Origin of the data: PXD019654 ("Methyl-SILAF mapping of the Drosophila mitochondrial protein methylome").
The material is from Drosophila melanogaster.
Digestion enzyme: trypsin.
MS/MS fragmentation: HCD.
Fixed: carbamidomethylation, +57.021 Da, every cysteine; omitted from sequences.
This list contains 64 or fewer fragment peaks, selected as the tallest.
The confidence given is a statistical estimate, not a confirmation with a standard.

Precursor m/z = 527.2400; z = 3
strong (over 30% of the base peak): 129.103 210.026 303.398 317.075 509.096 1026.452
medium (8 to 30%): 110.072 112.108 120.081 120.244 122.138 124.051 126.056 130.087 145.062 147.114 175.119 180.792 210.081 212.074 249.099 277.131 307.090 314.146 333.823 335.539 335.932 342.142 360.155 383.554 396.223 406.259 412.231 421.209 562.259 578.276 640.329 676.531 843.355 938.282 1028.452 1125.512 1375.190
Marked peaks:
- y1, 147.114
- y3, 412.231
- y5, 640.329
- y8, 1026.452
- y9++, 562.259
- b2, 145.062
- b5, 360.155
- y1-H2O, 129.103
- y1-NH3, 130.087
- b5-H2O, 342.142
- PPPE internal, 421.209
- imm(H), 110.072
Possible sequences:
#1 SGSGAPPPECPMHQK, very strong
Explained intensity: 28% | Backbone bonds with an ion: 7 of 14 | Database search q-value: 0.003 | From protein: Holocytochrome c-type synthase (Cchl, Q9VD55) | Residues: 26-40 | Species: Drosophila melanogaster | Specificity: one end was not made by the enzyme | Order not fixed by the main ion series: S1-G2, S3-A5, P8-C10, P11-M12, H13-Q14